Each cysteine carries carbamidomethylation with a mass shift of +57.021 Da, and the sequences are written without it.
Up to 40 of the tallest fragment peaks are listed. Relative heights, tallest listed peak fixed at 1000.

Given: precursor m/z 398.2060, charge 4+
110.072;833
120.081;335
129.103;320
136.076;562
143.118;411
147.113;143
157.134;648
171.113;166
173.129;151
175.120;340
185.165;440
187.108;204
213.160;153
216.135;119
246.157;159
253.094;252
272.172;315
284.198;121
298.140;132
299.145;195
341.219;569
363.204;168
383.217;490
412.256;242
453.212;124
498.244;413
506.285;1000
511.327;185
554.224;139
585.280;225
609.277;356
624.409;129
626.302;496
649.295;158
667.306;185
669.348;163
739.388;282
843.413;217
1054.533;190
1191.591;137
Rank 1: AIDVHDSLLQDHAR
ID confidence: good, 90%
Precursor error: -0.5 ppm | Explained intensity: 38%
Ions assigned: y1 = 175.120; y2 = 246.157; y3 = 383.217; y4 = 498.244; y5 = 626.302; y6 = 739.388; y9 = 1054.533; y10 = 1191.591; y5-NH3 = 609.277; a2 = 157.134; internal-HDSL = 453.212; immonium H = 110.072

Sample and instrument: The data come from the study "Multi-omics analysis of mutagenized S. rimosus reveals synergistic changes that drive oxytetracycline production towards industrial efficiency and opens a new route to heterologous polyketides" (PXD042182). The sample is from Streptomyces rimosus subsp. rimosus. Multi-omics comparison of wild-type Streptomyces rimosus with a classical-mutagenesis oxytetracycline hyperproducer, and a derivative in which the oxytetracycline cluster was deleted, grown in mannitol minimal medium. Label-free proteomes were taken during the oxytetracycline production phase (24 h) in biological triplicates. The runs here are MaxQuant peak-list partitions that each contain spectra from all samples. Sample conditions: material: cells. The peptides come from proteins digested with trypsin. Acquisition was done on Q Exactive HF. Note that fragments of known charge are reported as if singly charged.